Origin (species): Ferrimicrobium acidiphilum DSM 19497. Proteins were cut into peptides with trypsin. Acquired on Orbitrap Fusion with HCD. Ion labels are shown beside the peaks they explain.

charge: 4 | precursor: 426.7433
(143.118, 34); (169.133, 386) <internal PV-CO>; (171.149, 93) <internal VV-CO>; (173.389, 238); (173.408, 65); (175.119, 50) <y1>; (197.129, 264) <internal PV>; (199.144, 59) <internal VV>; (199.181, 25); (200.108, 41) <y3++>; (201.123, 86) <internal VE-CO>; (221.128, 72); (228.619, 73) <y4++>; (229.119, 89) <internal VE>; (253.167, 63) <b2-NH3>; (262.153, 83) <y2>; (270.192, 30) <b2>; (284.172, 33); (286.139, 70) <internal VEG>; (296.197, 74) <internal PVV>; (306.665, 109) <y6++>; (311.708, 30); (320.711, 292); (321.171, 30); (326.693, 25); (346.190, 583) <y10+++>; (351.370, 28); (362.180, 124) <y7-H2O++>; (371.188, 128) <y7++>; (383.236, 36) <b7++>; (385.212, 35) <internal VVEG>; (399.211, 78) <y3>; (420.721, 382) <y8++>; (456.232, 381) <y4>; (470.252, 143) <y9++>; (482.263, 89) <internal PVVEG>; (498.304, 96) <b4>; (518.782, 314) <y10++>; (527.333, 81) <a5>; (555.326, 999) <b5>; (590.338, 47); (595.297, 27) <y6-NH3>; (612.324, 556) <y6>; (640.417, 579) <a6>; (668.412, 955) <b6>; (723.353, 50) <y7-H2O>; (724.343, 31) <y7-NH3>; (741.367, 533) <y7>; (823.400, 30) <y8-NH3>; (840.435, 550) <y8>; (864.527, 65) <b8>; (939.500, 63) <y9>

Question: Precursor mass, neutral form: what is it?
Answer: The value is 1702.944 Da, the product of (m/z − 1.00728) and 4.

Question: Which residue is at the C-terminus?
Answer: Arginine (R).

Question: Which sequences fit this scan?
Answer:
#1 LRVEGLPVVEGVGHSR (confident)

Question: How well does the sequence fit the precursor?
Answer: That is an error of -2.2 ppm, since the calculated m/z is 426.7442.

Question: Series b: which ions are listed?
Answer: b2, b4, b5, b6, b7 and b8.

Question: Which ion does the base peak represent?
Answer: At m/z 555.326: b5, corresponding to the first 5 residues (LRVEG), charge 1+.

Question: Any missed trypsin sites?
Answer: The missed-cleavage count is 1, with no cut after R2.